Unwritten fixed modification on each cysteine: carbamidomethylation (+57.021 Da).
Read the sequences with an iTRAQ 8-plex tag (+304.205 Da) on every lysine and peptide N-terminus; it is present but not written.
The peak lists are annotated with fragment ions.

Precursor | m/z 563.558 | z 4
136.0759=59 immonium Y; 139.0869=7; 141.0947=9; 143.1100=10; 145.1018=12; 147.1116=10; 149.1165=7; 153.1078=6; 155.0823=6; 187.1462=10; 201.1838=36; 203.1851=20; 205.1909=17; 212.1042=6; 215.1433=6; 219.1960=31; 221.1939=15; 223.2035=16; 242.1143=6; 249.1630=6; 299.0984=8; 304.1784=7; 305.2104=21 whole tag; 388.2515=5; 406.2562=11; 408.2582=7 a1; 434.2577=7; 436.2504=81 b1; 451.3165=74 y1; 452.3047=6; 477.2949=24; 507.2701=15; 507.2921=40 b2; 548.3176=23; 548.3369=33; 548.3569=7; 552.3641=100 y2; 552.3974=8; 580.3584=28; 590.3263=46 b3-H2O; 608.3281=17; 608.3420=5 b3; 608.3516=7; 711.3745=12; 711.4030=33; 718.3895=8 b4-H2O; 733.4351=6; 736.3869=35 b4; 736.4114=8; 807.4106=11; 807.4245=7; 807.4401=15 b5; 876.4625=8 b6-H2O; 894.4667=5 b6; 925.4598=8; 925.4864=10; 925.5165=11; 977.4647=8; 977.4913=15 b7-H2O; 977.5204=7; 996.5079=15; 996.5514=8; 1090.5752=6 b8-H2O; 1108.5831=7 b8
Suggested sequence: MATQASTLYSNNITK, 0.99
PTMs: only the fixed ones
Elemental formula: C83[13C]14H163N25[15N]2O31S
Monoisotopic mass: 2250.2139 Da
Intensity explained: 48%
Neutral mass: 2250.203 Da
Residues whose order the peaks leave open: T7-L8, Y9-I13

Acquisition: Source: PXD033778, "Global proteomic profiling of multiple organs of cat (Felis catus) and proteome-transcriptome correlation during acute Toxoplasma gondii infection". Species sampled: Felis catus. The sample: time: 7 days post-infection. The peptides result from digestion with trypsin. Instrument: TripleTOF 5600.